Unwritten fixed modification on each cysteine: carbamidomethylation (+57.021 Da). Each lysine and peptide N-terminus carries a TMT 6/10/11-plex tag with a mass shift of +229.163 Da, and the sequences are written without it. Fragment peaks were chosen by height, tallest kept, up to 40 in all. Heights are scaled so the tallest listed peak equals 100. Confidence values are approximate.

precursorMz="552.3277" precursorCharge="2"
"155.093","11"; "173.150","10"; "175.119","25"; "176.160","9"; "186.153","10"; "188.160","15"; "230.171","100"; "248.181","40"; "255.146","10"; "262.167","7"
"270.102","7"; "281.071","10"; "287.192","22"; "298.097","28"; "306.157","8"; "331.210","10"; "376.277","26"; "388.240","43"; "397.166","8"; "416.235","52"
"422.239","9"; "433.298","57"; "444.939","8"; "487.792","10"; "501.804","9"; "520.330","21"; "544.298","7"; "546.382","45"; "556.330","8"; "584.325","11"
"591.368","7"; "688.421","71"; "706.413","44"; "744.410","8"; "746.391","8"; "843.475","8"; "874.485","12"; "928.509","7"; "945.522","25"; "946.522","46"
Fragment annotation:
376.277,y1
433.298,y2
520.330,y3
591.368,y4
688.421,y5
287.192,b1
416.235,b2
584.325,b4
388.240,a2
556.330,a4
230.171,tag ion
Interpretation: GEPASGK
Match probability: 99%
Also possible: none found
Molecular formula: C42[13C]8H84N10[15N]2O15; Explained intensity: 48%; Bonds covered: 6 of 6; Species: Mus musculus

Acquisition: Species: Mus musculus. Recorded for this sample: material: spinal cord, Triton X-100 insoluble fraction; extract: 0.5% Triton X-100 insoluble fraction. Cleavage enzyme: trypsin. Instrument used: Orbitrap Fusion Lumos.